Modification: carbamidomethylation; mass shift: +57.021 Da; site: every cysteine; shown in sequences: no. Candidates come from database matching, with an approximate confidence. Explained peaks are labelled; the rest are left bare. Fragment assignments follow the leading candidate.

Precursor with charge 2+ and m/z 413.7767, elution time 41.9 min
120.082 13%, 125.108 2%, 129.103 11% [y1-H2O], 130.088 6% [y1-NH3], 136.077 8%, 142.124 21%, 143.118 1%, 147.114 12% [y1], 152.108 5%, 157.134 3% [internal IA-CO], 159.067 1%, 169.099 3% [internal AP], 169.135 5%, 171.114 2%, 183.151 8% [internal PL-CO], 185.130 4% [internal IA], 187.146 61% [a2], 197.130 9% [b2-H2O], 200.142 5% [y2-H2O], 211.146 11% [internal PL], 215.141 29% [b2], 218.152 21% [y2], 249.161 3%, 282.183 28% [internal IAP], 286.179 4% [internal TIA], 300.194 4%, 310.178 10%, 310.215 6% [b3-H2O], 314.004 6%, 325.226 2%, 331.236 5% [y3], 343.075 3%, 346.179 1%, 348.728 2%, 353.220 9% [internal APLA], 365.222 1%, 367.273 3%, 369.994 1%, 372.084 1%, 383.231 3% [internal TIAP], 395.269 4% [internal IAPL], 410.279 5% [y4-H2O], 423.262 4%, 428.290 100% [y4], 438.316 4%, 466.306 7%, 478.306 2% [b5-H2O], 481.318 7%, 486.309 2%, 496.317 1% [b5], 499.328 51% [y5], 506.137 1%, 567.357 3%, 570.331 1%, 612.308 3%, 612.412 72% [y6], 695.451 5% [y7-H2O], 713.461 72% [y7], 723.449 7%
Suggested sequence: ITIAPLAK
How sure: 99%
Modifications: none | Formula: C39H71N9O10 | Mass error: +7.8 ppm | Stretches of unproven order: none

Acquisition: The biological material was derived from Homo sapiens. Fragmentation by HCD.